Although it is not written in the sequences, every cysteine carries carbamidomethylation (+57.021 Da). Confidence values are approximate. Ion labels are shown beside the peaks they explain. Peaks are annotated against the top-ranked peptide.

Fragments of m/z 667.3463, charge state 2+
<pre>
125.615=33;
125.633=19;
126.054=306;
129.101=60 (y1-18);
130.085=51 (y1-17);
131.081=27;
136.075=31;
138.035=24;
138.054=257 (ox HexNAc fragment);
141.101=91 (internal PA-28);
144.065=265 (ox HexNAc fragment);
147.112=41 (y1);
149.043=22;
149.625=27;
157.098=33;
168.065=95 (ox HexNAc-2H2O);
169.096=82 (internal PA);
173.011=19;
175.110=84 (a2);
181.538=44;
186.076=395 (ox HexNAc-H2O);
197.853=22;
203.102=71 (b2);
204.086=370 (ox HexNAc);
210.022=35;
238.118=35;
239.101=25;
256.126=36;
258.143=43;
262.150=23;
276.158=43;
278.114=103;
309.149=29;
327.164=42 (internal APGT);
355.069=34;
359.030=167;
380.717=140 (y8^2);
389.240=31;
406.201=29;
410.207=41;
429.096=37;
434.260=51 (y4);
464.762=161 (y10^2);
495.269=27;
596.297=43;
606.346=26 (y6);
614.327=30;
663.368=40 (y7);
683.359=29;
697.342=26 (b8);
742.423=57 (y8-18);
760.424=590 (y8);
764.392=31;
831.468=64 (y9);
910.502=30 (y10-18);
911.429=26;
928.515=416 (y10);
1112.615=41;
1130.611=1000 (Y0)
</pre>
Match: TTPAPGTATSVK with O-linked sugar of composition HexNAc1 (+203.079 Da) (unlocalised) (confidence 90%)

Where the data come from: Source species: Homo sapiens. Protein digestion was performed with trypsin. Spectra were acquired by HCD fragmentation; the instrument was Orbitrap Eclipse.